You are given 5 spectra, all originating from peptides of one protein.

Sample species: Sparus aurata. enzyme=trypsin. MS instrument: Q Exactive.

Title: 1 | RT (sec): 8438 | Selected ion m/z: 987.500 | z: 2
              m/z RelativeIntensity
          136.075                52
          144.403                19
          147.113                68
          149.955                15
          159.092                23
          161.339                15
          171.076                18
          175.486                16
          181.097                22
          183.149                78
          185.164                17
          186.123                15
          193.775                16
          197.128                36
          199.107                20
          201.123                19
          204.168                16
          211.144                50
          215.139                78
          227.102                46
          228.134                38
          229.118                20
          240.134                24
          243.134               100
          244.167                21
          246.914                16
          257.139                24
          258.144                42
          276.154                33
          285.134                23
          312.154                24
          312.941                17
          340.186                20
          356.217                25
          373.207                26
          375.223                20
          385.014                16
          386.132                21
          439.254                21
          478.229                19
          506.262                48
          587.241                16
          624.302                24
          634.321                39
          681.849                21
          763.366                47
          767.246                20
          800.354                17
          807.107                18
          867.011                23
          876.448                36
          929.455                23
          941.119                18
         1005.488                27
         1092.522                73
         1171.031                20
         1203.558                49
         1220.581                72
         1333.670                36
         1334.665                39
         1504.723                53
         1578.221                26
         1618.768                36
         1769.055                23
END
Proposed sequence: LELNGNLQSELEQMVEK
ID confidence: firm, 99%
Not ruled out: -
Ions assigned:
147.113,y1
276.154,y2
375.223,y3
506.262,y4
634.321,y5
763.366,y6
876.448,y7
1005.488,y8
1092.522,y9
1220.581,y10
1333.670,y11
1504.723,y13
1618.768,y14
243.134,b2
356.217,b3
258.144,y2-H2O
1203.558,y10-NH3
624.302,b6-NH3
215.139,a2
201.123,int VE-CO
228.134,int LN
229.118,int VE
1334.665,y11 isotope

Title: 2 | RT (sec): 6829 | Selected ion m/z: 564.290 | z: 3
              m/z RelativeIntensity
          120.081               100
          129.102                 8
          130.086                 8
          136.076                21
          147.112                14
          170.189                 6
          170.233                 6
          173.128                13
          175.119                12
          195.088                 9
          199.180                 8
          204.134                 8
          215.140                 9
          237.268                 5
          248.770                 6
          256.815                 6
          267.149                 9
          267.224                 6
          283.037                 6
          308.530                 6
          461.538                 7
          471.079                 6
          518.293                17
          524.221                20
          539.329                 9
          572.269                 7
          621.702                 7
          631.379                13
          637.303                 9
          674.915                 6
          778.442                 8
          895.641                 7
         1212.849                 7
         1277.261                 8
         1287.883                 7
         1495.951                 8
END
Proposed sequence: GHTNNLEFFLSNIGK
ID confidence: firm, 99%
Not ruled out: -
Ions assigned:
147.112,y1
204.134,y2
518.293,y5
631.379,y6
778.442,y7
195.088,b2
524.221,b5
637.303,b6
129.102,y1-H2O
130.086,y1-NH3
120.081,Imm-F

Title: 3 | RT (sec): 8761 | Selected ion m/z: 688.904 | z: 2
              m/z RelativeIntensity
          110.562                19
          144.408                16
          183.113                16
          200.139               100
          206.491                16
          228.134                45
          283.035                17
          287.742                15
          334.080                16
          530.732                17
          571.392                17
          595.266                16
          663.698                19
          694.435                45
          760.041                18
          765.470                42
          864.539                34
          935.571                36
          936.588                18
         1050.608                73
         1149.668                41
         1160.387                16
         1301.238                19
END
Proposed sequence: NLVDAVAHILGVR
ID confidence: firm, 99%
Not ruled out: -
Ions assigned:
694.435,y6
765.470,y7
864.539,y8
935.571,y9
1050.608,y10
1149.668,y11
228.134,b2
200.139,a2

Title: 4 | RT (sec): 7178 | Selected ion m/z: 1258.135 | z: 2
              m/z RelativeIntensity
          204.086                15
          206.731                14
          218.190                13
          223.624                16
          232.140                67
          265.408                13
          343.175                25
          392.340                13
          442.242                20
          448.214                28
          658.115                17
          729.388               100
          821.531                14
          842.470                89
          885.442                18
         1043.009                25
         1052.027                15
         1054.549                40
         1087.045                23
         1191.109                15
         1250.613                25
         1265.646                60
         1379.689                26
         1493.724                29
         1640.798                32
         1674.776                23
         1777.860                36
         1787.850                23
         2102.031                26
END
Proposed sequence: GVWAPNLHFNNPNPDIPALTDGR
ID confidence: good, 90%
Not ruled out: -
Ions assigned:
232.140,y2
448.214,y4
729.388,y7
842.470,y8
1054.549,y10
1265.646,y12
1379.689,y13
1493.724,y14
1640.798,y15
1777.860,y16
2102.031,y19
1087.045,y20++
343.175,b3
1250.613,b11
1043.009,y19-NH3++

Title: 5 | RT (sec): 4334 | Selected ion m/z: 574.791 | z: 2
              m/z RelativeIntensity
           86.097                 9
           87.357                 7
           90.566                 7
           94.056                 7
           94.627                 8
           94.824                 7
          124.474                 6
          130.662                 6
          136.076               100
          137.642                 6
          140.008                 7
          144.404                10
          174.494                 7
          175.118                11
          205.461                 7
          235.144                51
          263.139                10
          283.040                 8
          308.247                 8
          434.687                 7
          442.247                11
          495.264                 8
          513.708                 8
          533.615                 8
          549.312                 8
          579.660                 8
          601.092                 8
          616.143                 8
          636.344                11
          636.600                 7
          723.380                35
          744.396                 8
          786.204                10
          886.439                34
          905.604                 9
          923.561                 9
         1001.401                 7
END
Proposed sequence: VYYSSLNFR
ID confidence: firm, 99%
Not ruled out: -
Ions assigned:
175.118,y1
549.312,y4
636.344,y5
723.380,y6
886.439,y7
263.139,b2
235.144,a2
86.097,Imm-L/I
136.076,Imm-Y

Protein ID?
Fatty acid synthase (FASN, A0A671VFH0).